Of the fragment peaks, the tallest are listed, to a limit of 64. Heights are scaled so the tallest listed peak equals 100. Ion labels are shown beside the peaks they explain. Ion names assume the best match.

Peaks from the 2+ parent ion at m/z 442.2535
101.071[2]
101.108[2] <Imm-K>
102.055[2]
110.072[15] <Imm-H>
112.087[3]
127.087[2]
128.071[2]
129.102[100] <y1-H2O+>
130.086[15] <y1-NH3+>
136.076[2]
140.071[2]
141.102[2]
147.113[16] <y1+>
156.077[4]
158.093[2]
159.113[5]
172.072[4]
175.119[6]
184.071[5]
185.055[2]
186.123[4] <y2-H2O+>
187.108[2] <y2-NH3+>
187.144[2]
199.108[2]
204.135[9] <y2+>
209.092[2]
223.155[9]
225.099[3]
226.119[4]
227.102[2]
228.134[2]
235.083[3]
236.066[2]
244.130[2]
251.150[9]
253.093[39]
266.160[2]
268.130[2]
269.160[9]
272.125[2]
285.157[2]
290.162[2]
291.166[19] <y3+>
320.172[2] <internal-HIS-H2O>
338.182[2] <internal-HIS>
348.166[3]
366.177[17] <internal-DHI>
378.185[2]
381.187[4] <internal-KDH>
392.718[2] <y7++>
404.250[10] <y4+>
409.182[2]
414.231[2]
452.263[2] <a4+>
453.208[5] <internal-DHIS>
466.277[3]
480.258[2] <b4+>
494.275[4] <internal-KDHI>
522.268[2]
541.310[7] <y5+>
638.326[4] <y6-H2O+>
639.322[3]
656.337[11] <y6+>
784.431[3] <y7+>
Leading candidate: VKDHISGK 99%
Mods: none | Calculated mass: 882.4923 Da | Matched intensity: 61% | Protein: Glycerol-3-phosphate dehydrogenase (Gpo1, Q7K569)

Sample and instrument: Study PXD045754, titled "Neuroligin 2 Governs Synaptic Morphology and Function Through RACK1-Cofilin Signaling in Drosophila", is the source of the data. The biological source of the sample is Drosophila melanogaster. Cleavage enzyme: trypsin. Recorded with HCD fragmentation (instrument: Q Exactive).